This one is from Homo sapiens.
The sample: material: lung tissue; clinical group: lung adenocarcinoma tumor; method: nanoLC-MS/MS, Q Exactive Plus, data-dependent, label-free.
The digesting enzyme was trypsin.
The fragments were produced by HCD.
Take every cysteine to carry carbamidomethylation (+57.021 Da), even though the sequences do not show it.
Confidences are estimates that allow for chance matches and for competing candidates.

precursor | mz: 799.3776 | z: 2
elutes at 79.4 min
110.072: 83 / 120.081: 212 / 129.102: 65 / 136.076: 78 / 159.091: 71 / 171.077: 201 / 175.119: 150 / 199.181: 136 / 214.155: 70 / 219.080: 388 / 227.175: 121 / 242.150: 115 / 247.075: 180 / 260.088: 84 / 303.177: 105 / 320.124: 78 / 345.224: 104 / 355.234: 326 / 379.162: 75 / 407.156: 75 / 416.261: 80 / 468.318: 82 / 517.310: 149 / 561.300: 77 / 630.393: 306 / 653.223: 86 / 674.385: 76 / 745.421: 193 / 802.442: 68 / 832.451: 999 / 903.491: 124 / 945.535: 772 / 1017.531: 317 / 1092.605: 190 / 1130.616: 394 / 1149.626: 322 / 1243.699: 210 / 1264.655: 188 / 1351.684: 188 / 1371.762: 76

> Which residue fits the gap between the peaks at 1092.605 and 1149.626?
Difference 57.021, in line with glycine (G) (residue mass 57.021).

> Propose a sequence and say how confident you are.
DMSDGFISN[Deamidated]LTIQR
P(correct): 99%

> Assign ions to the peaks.
120.081: imm F, 175.119: y1, 214.155: int IQ-CO, 219.080: a2, 242.150: int IQ, 247.075: b2, 260.088: int SDG, 303.177: y2, 320.124: int DGF, 407.156: int SDGF, 416.261: y3, 517.310: y4, 630.393: y5, 653.223: b6, 745.421: y6, 832.451: y7, 945.535: y8, 1092.605: y9, 1149.626: y10, 1264.655: y11, 1351.684: y12